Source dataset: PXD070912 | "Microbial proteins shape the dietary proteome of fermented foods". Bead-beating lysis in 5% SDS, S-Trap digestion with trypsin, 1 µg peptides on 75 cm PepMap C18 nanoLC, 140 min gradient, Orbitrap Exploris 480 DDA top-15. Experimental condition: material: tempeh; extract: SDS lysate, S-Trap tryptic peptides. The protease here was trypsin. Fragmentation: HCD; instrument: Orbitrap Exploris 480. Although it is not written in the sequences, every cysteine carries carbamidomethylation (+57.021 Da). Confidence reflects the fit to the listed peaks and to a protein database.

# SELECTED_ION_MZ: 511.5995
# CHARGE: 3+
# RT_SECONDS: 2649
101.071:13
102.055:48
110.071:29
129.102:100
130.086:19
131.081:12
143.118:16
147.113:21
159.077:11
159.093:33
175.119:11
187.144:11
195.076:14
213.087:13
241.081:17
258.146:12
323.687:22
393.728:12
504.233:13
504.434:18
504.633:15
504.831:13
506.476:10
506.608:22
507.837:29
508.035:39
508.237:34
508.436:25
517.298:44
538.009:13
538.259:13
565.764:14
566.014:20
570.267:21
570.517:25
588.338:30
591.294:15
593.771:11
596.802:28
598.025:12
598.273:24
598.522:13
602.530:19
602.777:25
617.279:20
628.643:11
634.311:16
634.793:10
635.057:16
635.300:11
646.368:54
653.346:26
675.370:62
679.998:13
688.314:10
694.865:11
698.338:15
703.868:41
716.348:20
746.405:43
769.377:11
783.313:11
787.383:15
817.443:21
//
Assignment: EKTEEVAASAGEALK - 99%
Modified residues: none | Elemental formula: C64H109N17O26 | Theoretical neutral mass: 1531.7730 Da | Error: +2.4 ppm | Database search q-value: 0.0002
Marked peaks: 102.055 = a1+, 129.102 = y1-H2O+, 130.086 = y1-NH3+, 147.113 = y1+, 258.146 = b2+, 517.298 = y5+, 588.338 = y6+, 617.279 = b5+, 675.370 = y7+, 698.338 = b6-H2O+, 716.348 = b6+, 746.405 = y8+, 769.377 = b7-H2O+, 787.383 = b7+, 817.443 = y9+